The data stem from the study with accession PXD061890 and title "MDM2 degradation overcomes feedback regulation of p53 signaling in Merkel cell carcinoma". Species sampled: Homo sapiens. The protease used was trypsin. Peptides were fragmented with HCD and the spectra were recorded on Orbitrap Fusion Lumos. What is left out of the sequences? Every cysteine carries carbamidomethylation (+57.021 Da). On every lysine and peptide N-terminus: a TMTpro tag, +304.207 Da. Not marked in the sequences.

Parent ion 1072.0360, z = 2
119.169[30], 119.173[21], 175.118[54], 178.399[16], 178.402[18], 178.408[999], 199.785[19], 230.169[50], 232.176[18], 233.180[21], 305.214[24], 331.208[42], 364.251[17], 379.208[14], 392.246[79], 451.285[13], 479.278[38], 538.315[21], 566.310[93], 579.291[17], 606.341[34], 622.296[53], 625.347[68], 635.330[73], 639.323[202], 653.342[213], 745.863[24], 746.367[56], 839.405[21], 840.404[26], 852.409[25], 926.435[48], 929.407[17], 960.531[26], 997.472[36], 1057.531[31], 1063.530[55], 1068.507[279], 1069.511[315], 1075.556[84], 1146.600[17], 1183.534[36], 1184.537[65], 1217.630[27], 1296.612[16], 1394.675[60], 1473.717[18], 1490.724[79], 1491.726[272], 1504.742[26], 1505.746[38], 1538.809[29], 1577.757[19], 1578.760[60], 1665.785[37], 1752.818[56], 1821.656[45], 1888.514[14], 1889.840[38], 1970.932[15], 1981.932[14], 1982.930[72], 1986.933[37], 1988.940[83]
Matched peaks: 175.118 -> y1, 305.214 -> cleaved tag, 364.251 -> a1, 379.208 -> y3, 392.246 -> b1, 451.285 -> a2, 479.278 -> b2, 538.315 -> a3, 566.310 -> b3, 622.296 -> y5-NH3, 625.347 -> a4, 635.330 -> b4-H2O, 639.323 -> y5, 653.342 -> b4, 745.863 -> y14++, 839.405 -> y7, 926.435 -> y8, 960.531 -> b7, 997.472 -> y9, 1068.507 -> y10, 1069.511 -> y10 M+1, 1075.556 -> b8, 1146.600 -> b9, 1183.534 -> y11, 1217.630 -> b10, 1296.612 -> y12, 1490.724 -> y14, 1504.742 -> b13, 1505.746 -> b13 M+1, 1577.757 -> y15
ID: SSSSPPIDAASAEPYGFR
ID confidence: 0.99
Other contenders: none
Modified residues: only the fixed ones | Explained intensity: 46% | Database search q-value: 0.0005 | Protein: Microtubule-associated protein 1B (MAP1B, P46821) | Position in protein: 1816-1833 | Protein's organism: Homo sapiens | Neutral mass: 2142.057 Da | Specificity: one end was not made by the enzyme | Residues the ladder does not order: A12-E13, P14-Y15, G16-F17